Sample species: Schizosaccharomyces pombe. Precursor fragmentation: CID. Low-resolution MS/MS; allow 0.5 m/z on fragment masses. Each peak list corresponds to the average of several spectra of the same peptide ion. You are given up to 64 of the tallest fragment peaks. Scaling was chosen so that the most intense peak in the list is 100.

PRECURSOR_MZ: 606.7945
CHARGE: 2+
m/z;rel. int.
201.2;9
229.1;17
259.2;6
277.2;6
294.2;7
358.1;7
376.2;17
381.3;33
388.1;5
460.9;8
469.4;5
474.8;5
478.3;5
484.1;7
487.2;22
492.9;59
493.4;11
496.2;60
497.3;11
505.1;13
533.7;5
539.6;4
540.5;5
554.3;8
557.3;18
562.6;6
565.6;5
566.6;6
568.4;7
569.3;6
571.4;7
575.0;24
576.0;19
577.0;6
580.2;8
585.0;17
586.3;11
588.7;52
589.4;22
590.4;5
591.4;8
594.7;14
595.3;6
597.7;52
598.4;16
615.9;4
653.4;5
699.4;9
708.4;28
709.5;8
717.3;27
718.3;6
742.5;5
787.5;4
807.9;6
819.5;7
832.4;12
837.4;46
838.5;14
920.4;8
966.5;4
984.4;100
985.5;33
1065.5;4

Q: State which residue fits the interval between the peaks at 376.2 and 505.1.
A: The step is 128.9; glutamate (E) has residue mass 129.0 and matches it.

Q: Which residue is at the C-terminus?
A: Lysine, K.

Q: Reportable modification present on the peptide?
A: Yes, oxidation on M3.

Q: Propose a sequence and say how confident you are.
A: VEM(ox)EVLDSFK
Match confidence: high

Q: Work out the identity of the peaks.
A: 294.2 (y2); 381.3 (y3); 496.2 (y4); 708.4 (y6); 837.4 (y7); 984.4 (y8); 492.9 (y8²⁺); 557.3 (y9²⁺); 229.1 (b2); 376.2 (b3); 505.1 (b4); 717.3 (b6); 832.4 (b7); 277.2 (y2-NH3); 478.3 (y4-H2O); 819.5 (y7-H2O); 966.5 (y8-H2O); 358.1 (b3-H2O); 487.2 (b4-H2O); 586.3 (b5-H2O); 699.4 (b6-H2O); 201.2 (a2); 597.7 (parent-H2O²⁺); 497.3 (y4 iso1); 709.5 (y6 iso1); 718.3 (b6 iso1); 838.5 (y7 iso1); 985.5 (y8 iso1)

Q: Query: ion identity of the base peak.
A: m/z: 984.4 | Ion: y8 | Description: the last 8 residues (MEVLDSFK), charge 1+